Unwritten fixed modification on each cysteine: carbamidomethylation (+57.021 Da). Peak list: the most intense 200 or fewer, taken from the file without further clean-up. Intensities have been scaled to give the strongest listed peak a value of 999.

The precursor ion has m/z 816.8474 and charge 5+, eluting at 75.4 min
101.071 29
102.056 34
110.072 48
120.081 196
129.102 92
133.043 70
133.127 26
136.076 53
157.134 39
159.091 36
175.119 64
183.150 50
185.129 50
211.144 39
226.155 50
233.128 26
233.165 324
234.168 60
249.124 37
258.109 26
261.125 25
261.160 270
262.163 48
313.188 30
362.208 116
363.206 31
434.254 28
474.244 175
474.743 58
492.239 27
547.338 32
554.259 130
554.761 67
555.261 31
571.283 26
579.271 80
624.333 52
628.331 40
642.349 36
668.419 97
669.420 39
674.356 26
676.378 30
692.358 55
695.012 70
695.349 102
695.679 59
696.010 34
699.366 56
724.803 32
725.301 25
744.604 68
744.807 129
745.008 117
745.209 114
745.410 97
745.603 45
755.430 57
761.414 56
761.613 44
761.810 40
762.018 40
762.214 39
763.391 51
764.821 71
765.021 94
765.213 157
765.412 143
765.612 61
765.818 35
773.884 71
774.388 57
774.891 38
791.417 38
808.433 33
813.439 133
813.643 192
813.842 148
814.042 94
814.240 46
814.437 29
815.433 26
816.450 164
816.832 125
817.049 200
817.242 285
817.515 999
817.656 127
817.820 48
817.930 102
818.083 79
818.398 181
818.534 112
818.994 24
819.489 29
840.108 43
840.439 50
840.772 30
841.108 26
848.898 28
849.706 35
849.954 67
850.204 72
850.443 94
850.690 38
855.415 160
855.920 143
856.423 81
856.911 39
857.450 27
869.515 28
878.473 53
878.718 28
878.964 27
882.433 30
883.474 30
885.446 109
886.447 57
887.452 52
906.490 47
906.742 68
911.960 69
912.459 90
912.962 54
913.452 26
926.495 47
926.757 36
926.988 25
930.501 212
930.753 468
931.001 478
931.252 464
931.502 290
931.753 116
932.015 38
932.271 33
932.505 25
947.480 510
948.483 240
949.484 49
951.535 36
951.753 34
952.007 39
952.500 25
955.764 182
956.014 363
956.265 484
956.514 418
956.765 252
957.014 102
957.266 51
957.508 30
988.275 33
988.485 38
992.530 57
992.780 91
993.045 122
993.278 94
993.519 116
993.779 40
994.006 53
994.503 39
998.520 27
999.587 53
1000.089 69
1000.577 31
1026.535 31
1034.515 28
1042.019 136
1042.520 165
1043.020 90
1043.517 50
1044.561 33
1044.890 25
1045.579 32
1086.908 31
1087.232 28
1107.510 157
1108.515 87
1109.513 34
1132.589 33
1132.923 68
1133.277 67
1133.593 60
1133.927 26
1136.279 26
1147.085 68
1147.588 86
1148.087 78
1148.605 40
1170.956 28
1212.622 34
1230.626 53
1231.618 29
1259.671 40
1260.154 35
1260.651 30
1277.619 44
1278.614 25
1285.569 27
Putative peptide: IFTPLLHQIELEKPKPIPYIYGSRGPTEADELMKR
Reliability: 0.90
Next best: none found
PTMs: none | Molecular formula: C188H299N47O52S | Theoretical neutral mass: 4079.1918 Da | Precursor mass error: +2.2 ppm | Share of listed intensity explained: 26% | Cleavages seen: 15 of 34 | Source protein: Glucose-6-phosphate 1-dehydrogenase (G6PD, P11413) | Location: 464-498 | Neutral mass: 4079.201 Da | Order taken from the database: I1-F2, P4-L6, Q8-K13, P14-K15, P16-I17, P18-Y19, G22-A29, M33-K34
Fragment ions:
175.12	y(1)
434.25	y(3)
547.34	y(4)
676.38	y(5)
791.42	y(6)
773.88	y(14)^2
855.42	y(15)^2
911.96	y(16)^2
1042.02	y(18)^2
695.01	y(18)^3
1147.09	y(20)^2
1259.67	y(22)^2
840.11	y(22)^3
1086.91	y(28)^3
1132.59	y(29)^3
744.60	y(32)^5
261.16	b(2)
362.21	b(3)
999.59	b(17)^2
233.17	a(2)
813.44	parent-NH3^5
101.07	immonium Q
102.06	immonium E
110.07	immonium H
120.08	immonium F
136.08	immonium Y
234.17	a(2)+i
262.16	b(2)+i
695.35	y(18)^3+i
695.68	y(18)^3+2i
696.01	y(18)^3+3i
744.81	y(32)^5+i
745.01	y(32)^5+2i
745.21	y(32)^5+3i
774.39	y(14)^2+i
774.89	y(14)^2+2i
813.64	parent-NH3^5+i
813.84	parent-NH3^5+2i
814.04	parent-NH3^5+3i
840.44	y(22)^3+i
840.77	y(22)^3+2i
841.11	y(22)^3+3i
855.92	y(15)^2+i
856.42	y(15)^2+2i
912.46	y(16)^2+i
912.96	y(16)^2+2i
1000.09	b(17)^2+i
1042.52	y(18)^2+i
1043.02	y(18)^2+2i
1043.52	y(18)^2+3i
1132.92	y(29)^3+i
1147.59	y(20)^2+i
1148.09	y(20)^2+2i

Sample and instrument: The analysed material came from Homo sapiens. Experimental condition: extract: whole proteome; method: triplex SILAC (light/medium/heavy), basic reversed-phase fractionation, Q Exactive; silac mix: light DMSO, medium lenalidomide 1 uM, heavy lenalidomide 10 uM; fraction: 09. The peptides come from proteins digested with trypsin. MS2 fragmentation method: HCD.